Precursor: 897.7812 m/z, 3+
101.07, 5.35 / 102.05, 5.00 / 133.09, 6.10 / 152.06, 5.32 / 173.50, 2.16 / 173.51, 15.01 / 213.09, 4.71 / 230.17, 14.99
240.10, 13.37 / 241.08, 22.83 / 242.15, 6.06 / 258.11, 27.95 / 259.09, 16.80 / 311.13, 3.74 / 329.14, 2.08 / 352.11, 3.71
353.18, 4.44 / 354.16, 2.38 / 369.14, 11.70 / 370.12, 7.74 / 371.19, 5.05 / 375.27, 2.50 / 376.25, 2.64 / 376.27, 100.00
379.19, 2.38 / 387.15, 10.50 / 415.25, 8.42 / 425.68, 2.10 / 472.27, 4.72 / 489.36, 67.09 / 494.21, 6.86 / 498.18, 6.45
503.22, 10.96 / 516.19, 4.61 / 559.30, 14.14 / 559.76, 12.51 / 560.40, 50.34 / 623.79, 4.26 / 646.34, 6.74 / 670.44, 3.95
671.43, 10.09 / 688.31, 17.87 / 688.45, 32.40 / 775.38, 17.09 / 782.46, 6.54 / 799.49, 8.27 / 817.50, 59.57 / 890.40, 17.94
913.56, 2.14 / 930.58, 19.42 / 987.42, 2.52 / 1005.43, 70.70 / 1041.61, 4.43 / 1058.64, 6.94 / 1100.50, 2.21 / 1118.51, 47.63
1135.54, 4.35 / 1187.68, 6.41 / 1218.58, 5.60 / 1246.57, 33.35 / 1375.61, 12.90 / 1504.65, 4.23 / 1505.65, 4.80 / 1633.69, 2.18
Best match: [TMT6plex]-GQGSSEDDLQEEEQIEQAIK[TMT6plex]
Match probability: 99%
Other possibilities: none close
Chemical formula: C106[13C]8H185N27[15N]2O45; Monoisotopic mass: 2690.3288 Da; Share of listed intensity explained: 86%; From protein: Secretogranin-2 (SCG2, P13521); Location: 529-548; Neutral mass: 2690.322 Da; Termini: one end was not made by the enzyme; Order not fixed by the main ion series: G1-Q2
Peak annotations: imm Q = 101.07 | imm E = 102.05 | intact tag = 230.17 | int QE-H2O = 240.10 | int EE-H2O = 241.08 | int LQ = 242.15 | int QE = 258.11 | int EE = 259.09 | int EQA-H2O = 311.13 | int EQA = 329.14 | int LQE-H2O = 353.18 | int QEE-H2O = 369.14 | int LQE = 371.19 | y1 = 376.27 | int QEE = 387.15 | b2 = 415.25 | b3 = 472.27 | y2 = 489.36 | int QEEE = 516.19 | b4 = 559.30 | y3 = 560.40 | b5 = 646.34 | y4-H2O = 670.44 | y4-NH3 = 671.43 | y4 = 688.45 | b6 = 775.38 | y5-H2O = 799.49 | y5 = 817.50 | b7 = 890.40 | y6-NH3 = 913.56 | y6 = 930.58 | b8-H2O = 987.42 | b8 = 1005.43 | y7-NH3 = 1041.61 | y7 = 1058.64 | b9-H2O = 1100.50 | b9 = 1118.51 | y8 = 1187.68 | a10 = 1218.58 | b10 = 1246.57 | b11 = 1375.61 | b12 = 1504.65 | b12 iso1 = 1505.65 | b13 = 1633.69

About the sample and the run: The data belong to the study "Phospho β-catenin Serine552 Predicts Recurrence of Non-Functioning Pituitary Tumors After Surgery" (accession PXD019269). The sample derives from Homo sapiens. The sample: material: pituitary tumour tissue; clinical group: non-functioning pituitary tumour; extract: TiO2 phosphopeptide enrichment; tmt channels: non-invasive/non-recurrent (126), invasive (127, 129), recurrent (130); fraction: bRPLC fraction 4. The protease used was trypsin. Precursors were fragmented using HCD; instrument: LTQ Orbitrap.